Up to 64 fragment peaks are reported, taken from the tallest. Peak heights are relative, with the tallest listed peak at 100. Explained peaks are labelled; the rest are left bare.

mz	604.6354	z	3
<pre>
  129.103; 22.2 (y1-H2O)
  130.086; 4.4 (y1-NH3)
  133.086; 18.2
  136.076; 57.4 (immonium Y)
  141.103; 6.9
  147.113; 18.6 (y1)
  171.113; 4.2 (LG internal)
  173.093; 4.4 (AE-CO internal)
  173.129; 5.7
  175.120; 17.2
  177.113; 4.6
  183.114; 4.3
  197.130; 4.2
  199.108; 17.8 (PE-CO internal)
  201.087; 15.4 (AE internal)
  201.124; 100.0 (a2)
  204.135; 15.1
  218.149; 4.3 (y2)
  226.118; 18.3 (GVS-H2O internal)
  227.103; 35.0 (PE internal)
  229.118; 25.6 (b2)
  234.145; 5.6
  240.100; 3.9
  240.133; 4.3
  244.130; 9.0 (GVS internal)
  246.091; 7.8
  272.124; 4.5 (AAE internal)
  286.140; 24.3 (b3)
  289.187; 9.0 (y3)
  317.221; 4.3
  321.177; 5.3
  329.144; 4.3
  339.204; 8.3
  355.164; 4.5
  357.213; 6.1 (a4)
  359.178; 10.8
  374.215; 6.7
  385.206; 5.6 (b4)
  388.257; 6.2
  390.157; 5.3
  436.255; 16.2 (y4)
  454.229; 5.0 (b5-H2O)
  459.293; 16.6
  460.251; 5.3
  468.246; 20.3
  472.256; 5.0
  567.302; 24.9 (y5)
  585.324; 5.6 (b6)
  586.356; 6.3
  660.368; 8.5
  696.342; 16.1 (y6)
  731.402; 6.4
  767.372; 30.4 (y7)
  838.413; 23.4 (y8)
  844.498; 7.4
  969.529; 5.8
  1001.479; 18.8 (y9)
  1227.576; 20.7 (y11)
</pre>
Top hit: DLGVSIPEYAAEMFAAK
Estimated confidence: 99%
Alternative assignments: none close
PTMs: none
Formula: C82H126N18O26S
Monoisotopic mass: 1810.8811 Da
Intensity explained: 70%
Cleavages seen: 13 of 16
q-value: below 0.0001
Order not fixed by the main ion series: D1-L2, S5-I6, P7-E8
Likely interfering peptide: MNLIAQLEAEQIAALGK, 3+, precursor 605.00. Ions: 204.135: y2; 246.091: b2; 317.221: y3; 388.257: y4; 459.293: y5; 472.256: b4

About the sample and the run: Sample species: Paracoccus denitrificans PD1222. Conditions of this sample: strain: PD1222; material: cells; time: mid-exponential phase; extract: SDS lysate, tryptic peptides (SP3). For digestion, trypsin was used. Note that the instrument was Q Exactive.